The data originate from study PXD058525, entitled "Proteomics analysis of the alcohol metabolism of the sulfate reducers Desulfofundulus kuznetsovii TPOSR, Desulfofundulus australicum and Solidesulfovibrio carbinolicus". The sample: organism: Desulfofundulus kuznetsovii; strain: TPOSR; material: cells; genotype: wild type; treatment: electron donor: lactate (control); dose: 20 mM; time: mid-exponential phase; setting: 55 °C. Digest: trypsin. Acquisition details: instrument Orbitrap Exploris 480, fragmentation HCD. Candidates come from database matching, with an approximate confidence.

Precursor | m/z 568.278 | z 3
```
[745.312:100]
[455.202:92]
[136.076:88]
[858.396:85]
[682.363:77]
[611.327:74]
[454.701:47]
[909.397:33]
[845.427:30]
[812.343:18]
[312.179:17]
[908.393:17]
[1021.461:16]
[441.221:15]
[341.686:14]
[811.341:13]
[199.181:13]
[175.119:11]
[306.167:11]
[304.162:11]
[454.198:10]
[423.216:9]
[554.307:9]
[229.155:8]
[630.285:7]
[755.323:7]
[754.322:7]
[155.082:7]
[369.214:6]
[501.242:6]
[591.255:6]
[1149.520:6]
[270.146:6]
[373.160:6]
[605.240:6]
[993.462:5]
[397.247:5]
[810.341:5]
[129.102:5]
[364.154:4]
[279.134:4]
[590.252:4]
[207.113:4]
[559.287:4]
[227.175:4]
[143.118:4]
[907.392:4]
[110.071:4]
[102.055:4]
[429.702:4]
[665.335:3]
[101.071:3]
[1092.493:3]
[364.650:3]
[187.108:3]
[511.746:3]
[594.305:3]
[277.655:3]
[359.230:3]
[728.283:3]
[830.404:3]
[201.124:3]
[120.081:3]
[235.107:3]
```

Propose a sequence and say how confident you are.
RENTEDLYAGIEHR
Assignment confidence: near certain

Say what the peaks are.
b6 at 745.312, Y immonium at 136.076, b7 at 858.396, y6 at 682.363, y5 at 611.327, y7 at 845.427, y2 at 312.179, b8 at 1021.461, y3 at 441.221, y6^2 at 341.686, y1 at 175.119, y5^2 at 306.167, y7^2 at 423.216, y4 at 554.307, b5 at 630.285, b4 at 501.242, b10 at 1149.520, b6^2 at 373.160, a8 at 993.462, b6-H2O^2 at 364.154, int. YA-CO at 207.113, H immonium at 110.071, E immonium at 102.055, b7^2 at 429.702, y6-NH3 at 665.335, b9 at 1092.493, b6-NH3^2 at 364.650, y5-NH3 at 594.305, y4^2 at 277.655, b6-NH3 at 728.283, a7 at 830.404, int. YA at 235.107

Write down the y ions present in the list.
y1, y2, y3, y4, y5, y6 and y7.